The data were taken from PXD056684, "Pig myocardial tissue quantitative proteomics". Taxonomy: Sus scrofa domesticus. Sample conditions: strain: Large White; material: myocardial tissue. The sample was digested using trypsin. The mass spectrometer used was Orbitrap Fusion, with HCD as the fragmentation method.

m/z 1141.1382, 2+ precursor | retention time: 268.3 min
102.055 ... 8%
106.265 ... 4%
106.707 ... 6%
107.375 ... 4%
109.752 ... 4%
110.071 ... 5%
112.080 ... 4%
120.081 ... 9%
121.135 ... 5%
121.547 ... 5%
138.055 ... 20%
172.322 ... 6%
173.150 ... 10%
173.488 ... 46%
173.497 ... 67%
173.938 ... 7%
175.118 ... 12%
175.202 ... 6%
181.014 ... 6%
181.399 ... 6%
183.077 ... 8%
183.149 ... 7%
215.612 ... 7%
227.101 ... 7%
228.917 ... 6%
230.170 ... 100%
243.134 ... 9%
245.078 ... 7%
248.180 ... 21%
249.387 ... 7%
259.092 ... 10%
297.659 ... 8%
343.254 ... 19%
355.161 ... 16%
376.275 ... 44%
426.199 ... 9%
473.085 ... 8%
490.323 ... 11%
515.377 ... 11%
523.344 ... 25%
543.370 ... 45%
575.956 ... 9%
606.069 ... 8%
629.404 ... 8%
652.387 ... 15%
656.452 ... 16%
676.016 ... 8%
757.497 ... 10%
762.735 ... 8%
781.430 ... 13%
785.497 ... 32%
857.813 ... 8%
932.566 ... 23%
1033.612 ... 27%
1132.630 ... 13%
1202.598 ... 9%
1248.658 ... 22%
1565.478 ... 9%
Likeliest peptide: [+229.1629]-IK[+72.0211]IEFTPEQIEEFK[+229.1629] (0.75); alternatively anything else (0.25)
Ions assigned: y1 +K[+229.1629] 376.275; y2 +F 523.344; y3 +E 652.387; y4 +E 781.430; y8 1248.658; b1 +[+229.1629]-I 343.254; b2 +K[+72.0211] 543.370; b3 +I 656.452; b4 +E 785.497; b5 +F 932.566; b6 +T 1033.612; a2 515.377; a4 757.497; precursor-NH3 2+ 1132.630; internal-PEQ 355.161; immonium E 102.055; immonium F 120.081; intact tag 230.170